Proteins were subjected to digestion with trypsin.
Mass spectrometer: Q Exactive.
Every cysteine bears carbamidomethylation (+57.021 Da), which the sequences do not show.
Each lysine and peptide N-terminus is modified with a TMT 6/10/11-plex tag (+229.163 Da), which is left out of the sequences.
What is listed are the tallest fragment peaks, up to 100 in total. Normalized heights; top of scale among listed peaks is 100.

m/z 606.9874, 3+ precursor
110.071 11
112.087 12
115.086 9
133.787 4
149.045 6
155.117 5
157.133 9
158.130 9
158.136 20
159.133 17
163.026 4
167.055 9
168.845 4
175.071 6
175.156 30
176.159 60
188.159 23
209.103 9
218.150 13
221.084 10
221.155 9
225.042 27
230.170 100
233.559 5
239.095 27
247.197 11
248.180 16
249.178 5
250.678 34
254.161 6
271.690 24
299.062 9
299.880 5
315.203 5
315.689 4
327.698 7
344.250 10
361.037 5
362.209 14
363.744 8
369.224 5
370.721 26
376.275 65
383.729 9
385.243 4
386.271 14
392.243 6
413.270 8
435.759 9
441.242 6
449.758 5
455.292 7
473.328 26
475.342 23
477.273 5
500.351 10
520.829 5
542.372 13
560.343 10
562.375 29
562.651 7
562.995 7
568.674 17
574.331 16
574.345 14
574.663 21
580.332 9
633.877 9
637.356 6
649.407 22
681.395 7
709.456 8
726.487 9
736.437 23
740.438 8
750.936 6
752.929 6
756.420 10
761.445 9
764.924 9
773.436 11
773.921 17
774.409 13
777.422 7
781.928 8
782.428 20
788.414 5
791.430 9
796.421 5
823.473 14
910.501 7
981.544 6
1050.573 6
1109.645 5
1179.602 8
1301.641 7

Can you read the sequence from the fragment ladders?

The 3+ precursor at m/z 606.9874 corresponds to a neutral mass of 1817.940 Da.

Beginning at water plus a proton (19.018), read the y ions from the C-terminus:
y1 376.275: +357.257 = K(+229.16)
y2 475.342: +99.067 = V
y3 562.375: +87.033 = S
y4 649.407: +87.032 = S
y5 736.437: +87.030 = S
y6 823.473: +87.036 = S
y7 910.501: +87.028 = S
y8 981.544: +71.043 = A
Last y ion to MH+: 837.40 = a gap that this step does not resolve

Take a proton (1.007) as the start and read the b series from the N-terminus:
b1 386.271: +385.264 = R with the terminal +229.16
b2 542.372: +156.101 = R

Between the cleavages of b 542.372 and y 981.544, by the precursor mass: 296.04 = a gap that this step does not resolve

The steps fix RR{296.04}ASSSSSVK, where a mass stands for residues that they leave open.

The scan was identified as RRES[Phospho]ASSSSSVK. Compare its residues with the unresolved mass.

296.04 = ES[Phospho] (calculated 296.041)
The whole peptide comes to 1817.940 Da, against 1817.940 measured.

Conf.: 0.98
Annotation:
| m/z | ion |
|---|---|
| 376.28 | y1 +K |
| 475.34 | y2 +V |
| 562.38 | y3 +S |
| 649.41 | y4 +S |
| 736.44 | y5 +S |
| 823.47 | y6 +S |
| 910.50 | y7 +S |
| 981.54 | y8 +A |
| 386.27 | b1 +R |
| 542.37 | b2 +R |
| 271.69 | b2^2+ |
| 1179.60 | y10-H3PO4 |
| 327.70 | b3-NH3^2+ |
| 740.44 | b4-H3PO4 |
| 370.72 | b4-H3PO4^2+ |
| 449.76 | b6-H3PO4^2+ |
| 574.33 | parent-H3PO4^3+ |
| 112.09 | Imm-R-NH3 |
| 230.17 | cleaved tag |
| 574.66 | parent-H3PO4^3+ 13C |